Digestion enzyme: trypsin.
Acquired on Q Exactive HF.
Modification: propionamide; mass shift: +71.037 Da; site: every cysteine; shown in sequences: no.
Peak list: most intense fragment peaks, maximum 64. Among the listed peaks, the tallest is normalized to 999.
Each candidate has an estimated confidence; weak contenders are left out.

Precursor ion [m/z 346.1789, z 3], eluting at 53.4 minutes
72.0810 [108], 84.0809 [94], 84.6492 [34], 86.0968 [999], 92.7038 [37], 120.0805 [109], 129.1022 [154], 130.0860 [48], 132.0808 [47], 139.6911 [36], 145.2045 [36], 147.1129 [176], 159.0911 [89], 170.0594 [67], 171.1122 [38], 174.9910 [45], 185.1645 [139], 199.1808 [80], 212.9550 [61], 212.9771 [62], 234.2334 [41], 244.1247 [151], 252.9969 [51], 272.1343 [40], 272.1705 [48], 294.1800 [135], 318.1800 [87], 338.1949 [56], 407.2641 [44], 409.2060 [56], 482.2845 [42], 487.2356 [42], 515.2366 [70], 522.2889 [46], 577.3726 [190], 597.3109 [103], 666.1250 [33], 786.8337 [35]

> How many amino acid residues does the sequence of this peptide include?
Residue count: 8.

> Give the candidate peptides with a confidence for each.
RDGWLDFK (confident)

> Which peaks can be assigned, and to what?
imm K-NH3 84.08
imm L/I 86.10
imm F 120.08
y1-H2O 129.10
y1-NH3 130.09
y1 147.11
imm W 159.09
b2 272.13
y2 294.18
y3 409.21
a4 487.24
b4 515.24
y4 522.29

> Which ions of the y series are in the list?
y1, y2, y3 and y4.

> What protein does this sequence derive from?
medium-chain acyl-CoA ligase (ACSM2B, A0AAA9T6J3), residues 188 to 195; the same sequence is also encoded elsewhere (other genes: 1).